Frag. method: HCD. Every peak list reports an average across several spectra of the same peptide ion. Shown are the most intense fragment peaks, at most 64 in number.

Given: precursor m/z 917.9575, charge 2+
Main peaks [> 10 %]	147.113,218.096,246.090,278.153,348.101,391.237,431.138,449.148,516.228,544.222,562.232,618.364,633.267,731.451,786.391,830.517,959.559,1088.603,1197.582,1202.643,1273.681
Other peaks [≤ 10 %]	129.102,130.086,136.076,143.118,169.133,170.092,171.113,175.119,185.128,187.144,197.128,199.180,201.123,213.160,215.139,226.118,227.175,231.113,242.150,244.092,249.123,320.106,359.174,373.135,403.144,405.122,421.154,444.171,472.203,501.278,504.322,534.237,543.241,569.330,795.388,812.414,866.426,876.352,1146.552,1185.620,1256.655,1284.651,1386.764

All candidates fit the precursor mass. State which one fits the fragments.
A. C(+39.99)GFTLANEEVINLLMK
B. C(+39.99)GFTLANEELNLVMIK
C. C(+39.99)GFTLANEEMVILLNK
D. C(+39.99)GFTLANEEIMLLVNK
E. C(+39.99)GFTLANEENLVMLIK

Option A, C(+39.99)GFTLANEEVINLLMK. For the b and y ions, the match counts are 17 for A, 13 for B, 12 for C, 12 for D and 13 for E.

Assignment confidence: secure, 99%
Annotated peaks: 129.102 is y1-H2O | 130.086 is y1-NH3 | 147.113 is y1 | 185.128 is internal LA | 187.144 is internal TL-CO | 197.128 is internal TL-H2O | 199.180 is internal LL-CO | 213.160 is internal VI | 215.139 is internal TL | 227.175 is internal LL | 231.113 is internal FT-H2O | 244.092 is internal NE | 249.123 is internal FT | 278.153 is y2 | 320.106 is a3 | 348.101 is b3 | 373.135 is internal NEE | 391.237 is y3 | 421.154 is a4 | 431.138 is b4-H2O | 444.171 is internal ANEE | 449.148 is b4 | 472.203 is internal NEEV | 504.322 is y4 | 534.237 is a5 | 544.222 is b5-H2O | 562.232 is b5 | 618.364 is y5 | 633.267 is b6 | 731.451 is y6 | 830.517 is y7 | 876.352 is b8 | 959.559 is y8 | 1088.603 is y9 | 1185.620 is y10-NH3 | 1202.643 is y10 | 1256.655 is y11-NH3 | 1273.681 is y11 | 1386.764 is y12